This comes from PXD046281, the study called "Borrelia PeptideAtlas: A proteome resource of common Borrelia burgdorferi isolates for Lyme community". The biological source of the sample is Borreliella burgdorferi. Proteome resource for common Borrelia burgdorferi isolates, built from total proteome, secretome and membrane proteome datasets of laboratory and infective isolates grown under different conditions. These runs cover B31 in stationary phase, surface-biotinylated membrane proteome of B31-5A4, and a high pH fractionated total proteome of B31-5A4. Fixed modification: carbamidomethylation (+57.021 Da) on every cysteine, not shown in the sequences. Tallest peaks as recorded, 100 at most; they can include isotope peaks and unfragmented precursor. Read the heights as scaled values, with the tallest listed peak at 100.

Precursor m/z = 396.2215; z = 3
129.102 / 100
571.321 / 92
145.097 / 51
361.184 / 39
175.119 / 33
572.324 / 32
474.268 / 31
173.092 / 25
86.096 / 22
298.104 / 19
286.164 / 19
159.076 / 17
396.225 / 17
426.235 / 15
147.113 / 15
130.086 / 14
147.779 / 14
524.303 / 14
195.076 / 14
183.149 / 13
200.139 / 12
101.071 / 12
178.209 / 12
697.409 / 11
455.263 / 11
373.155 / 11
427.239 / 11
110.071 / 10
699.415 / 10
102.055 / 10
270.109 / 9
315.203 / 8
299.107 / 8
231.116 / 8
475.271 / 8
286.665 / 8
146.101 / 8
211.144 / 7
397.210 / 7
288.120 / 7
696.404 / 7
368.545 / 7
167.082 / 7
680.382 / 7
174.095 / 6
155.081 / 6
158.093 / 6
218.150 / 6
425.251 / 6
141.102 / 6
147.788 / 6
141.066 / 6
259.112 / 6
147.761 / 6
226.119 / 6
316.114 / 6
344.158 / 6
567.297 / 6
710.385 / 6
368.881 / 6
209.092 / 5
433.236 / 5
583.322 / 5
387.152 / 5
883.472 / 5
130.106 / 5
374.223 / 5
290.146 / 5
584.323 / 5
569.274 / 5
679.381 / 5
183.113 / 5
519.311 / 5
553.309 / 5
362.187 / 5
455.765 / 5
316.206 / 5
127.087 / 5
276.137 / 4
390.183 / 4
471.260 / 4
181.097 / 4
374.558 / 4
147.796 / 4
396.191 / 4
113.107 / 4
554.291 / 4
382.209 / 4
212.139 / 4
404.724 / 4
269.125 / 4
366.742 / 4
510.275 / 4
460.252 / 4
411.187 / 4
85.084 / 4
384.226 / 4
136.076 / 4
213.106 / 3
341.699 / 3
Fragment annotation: 175.119 -> y1, 290.146 -> y2, 361.184 -> y3, 181.097 -> y3++, 474.268 -> y4, 571.321 -> y5, 286.164 -> y5++, 699.415 -> y6, 158.093 -> y1-NH3, 344.158 -> y3-NH3, 553.309 -> y5-H2O, 554.291 -> y5-NH3, 341.699 -> y6-NH3++, 455.263 -> y8-H2O++, 519.311 -> y9-H2O++, 396.225 -> parent+++, 397.210 -> internal-PLAD, 86.096 -> L/I immonium, 286.665 -> y5++ isotope, 362.187 -> y3 isotope, 455.765 -> y8-H2O++ isotope, 475.271 -> y4 isotope, 572.324 -> y5 isotope
Suggested sequence: MKN[Deamidated]IKPLADR
Confidence in the match: 0.85
PTMs: deamidation on N3
Molecular formula: C51H91N15O15S
Stretches of unproven order: M1-I4